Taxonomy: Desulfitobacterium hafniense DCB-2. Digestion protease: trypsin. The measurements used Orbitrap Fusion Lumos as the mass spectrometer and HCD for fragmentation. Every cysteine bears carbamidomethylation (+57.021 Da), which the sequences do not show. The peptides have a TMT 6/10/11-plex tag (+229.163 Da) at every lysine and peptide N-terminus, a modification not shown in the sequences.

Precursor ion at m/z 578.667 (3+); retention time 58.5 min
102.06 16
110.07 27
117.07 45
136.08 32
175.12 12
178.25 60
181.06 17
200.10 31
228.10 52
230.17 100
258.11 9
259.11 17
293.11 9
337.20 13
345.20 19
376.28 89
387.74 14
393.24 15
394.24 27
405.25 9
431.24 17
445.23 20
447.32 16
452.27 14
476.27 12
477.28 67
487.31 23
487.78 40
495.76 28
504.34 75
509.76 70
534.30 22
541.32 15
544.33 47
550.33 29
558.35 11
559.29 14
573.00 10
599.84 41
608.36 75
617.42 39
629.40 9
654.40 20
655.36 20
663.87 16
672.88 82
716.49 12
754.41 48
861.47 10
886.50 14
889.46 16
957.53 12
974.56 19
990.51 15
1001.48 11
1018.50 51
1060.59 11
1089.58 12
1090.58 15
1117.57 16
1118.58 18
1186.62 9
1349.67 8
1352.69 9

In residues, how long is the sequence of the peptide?
A total of 11 residues.

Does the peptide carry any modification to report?
No modifications to list.

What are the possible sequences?
RGTESEEVIQK 0.99

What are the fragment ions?
376.28	y(1)
504.34	y(2)
617.42	y(3)
716.49	y(4)
431.24	y(9)+++
337.20	b(4)++
889.46	b(6)
445.23	b(6)++
1018.50	b(7)
509.76	b(7)++
1117.57	b(8)
559.29	b(8)++
487.31	y(2)-NH3
1001.48	b(7)-NH3
861.47	a(6)
990.51	a(7)
1089.58	a(8)
573.00	prec-NH3+++
102.06	immonium E
230.17	intact tag
1090.58	a(8) isotope
1118.58	b(8) isotope